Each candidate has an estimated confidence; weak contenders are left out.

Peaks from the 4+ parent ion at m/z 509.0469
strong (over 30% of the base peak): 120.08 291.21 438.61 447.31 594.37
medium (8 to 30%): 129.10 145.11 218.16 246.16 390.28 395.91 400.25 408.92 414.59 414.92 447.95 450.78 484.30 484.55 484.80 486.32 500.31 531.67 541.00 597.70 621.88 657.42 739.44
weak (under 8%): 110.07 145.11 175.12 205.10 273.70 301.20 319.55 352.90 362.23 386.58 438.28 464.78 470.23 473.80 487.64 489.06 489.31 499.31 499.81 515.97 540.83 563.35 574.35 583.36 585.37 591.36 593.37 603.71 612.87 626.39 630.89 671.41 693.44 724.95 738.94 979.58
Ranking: {"[iTRAQ4plex]-TPS[Phospho]K[iTRAQ4plex]K[iTRAQ4plex]QTGVFGVK[iTRAQ4plex]": "80%", "[iTRAQ4plex]-TPSK[iTRAQ4plex]K[iTRAQ4plex]QT[Phospho]GVFGVK[iTRAQ4plex]": "10%", "[iTRAQ4plex]-T[Phospho]PSK[iTRAQ4plex]K[iTRAQ4plex]QTGVFGVK[iTRAQ4plex]": "5%"}
The peaks do not settle the modification site.
Protein match: Active breakpoint cluster region-related protein (Abr, Q5SSL4) | Taxon: Mus musculus | Precursor neutral mass: 2032.158 Da
What each peak is, assuming the first:
Imm-F	120.08
whole tag	145.11
internal FG	205.10
a1+	218.16
b1+	246.16
y1+	291.21
y2+	390.28
y3+	447.31
precursor-H3PO4++++	484.55
precursor-H3PO4++++ 13C	484.80
b7-H3PO4++	593.37
y4+	594.37
b8-H3PO4++	621.88
y9++	626.39
b9-H3PO4++	671.41
y5+	693.44
y8+	979.58

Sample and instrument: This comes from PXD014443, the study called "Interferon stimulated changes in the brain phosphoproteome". The specimen is from Mus musculus. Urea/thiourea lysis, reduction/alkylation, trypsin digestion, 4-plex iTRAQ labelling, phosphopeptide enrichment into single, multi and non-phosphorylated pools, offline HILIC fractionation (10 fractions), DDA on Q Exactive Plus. Sample details: material: primary astrocytes; extract: singly phosphorylated peptides; fraction: 2. Proteins were cut into peptides with trypsin.